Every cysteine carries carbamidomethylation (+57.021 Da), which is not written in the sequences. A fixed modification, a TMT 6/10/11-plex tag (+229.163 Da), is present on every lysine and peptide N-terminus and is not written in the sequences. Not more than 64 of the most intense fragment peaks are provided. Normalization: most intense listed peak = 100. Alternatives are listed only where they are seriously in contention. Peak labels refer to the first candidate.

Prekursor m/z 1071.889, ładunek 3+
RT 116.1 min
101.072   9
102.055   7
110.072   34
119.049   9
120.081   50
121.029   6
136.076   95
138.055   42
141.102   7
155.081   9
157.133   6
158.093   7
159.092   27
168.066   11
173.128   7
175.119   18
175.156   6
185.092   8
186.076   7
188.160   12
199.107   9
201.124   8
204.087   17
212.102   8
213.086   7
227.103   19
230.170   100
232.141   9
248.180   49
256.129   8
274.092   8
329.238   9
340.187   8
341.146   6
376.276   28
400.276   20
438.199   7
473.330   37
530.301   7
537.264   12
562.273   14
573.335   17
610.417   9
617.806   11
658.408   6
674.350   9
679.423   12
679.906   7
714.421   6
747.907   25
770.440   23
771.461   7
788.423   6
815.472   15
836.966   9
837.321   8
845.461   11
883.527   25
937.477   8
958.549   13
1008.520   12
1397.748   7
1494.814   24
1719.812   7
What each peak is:
175.119,y1 +R
232.141,y2 +G
562.273,y5 +SGW
845.461,y8 +GLI
958.549,y9 +L
1397.748,y13
1494.814,y14 +P
747.907,y14^2+
329.238,b1 +V
400.276,b2 +A
610.417,b4 +PI
770.440,b5 +C
883.527,b6 +L
158.093,y1-NH3
256.129,PGT internal
341.146,PEN internal
438.199,PPEN internal
537.264,PPENV internal
102.055,E immonium
136.076,Y immonium
159.092,W immonium
230.170,intact tag
Match: VAPICLPGTSSEYDPPENVLGLISGWGR
P(correct): 90%
Modifications: only the fixed ones
Chemical formula: C141[13C]4H226N35[15N]O44S
Bonds covered: 12 of 27
Precursor neutral mass: 3212.645 Da
Residues the ladder does not order: P3-I4, P7-D14, P16-V19, G21-I23, S24-W26

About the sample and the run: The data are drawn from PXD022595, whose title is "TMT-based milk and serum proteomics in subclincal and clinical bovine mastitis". The sample comes from Bos taurus. Sample details: material: serum. Enzymatic digestion was performed using trypsin. Mass spectrometer used: Q Exactive.